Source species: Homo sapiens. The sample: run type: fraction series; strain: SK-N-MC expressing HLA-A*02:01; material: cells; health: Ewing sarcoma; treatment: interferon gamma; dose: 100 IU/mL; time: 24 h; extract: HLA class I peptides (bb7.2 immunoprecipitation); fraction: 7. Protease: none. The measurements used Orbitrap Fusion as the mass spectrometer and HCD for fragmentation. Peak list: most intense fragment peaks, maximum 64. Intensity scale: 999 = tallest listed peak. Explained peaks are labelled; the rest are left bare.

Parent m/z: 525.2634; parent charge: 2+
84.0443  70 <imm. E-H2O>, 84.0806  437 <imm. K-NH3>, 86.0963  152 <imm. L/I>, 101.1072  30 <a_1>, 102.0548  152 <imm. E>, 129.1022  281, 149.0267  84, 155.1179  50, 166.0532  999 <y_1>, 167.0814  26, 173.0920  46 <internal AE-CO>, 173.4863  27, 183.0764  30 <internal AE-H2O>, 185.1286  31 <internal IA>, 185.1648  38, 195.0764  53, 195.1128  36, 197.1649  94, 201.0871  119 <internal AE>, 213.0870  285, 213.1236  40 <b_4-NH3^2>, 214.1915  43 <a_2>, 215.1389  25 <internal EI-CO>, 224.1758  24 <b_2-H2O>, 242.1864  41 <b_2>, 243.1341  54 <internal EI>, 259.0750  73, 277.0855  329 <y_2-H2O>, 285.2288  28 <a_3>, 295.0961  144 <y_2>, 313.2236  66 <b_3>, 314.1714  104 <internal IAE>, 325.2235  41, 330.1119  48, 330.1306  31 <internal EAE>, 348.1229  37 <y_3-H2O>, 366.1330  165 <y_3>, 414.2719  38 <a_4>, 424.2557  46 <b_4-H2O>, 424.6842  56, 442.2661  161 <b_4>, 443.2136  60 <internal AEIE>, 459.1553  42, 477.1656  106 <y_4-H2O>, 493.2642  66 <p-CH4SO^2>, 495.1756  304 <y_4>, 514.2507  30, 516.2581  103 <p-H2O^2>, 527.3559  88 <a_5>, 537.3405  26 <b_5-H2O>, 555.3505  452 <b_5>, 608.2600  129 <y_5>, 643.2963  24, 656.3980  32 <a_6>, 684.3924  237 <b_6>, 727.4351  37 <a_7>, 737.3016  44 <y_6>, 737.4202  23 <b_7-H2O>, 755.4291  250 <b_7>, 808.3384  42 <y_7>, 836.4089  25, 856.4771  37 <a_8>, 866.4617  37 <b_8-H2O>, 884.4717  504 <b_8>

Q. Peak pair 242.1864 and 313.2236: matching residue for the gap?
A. A difference of 71.0372 is observed; it matches alanine (A), residue mass 71.0371.

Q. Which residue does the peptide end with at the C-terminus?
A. Methionine, written M.

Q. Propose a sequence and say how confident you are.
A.
1) KIAEIEAEM(ox) 99%

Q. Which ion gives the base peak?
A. The peak at m/z 166.0532 is the ion y_1, which here means the last residue (M), charge 1+.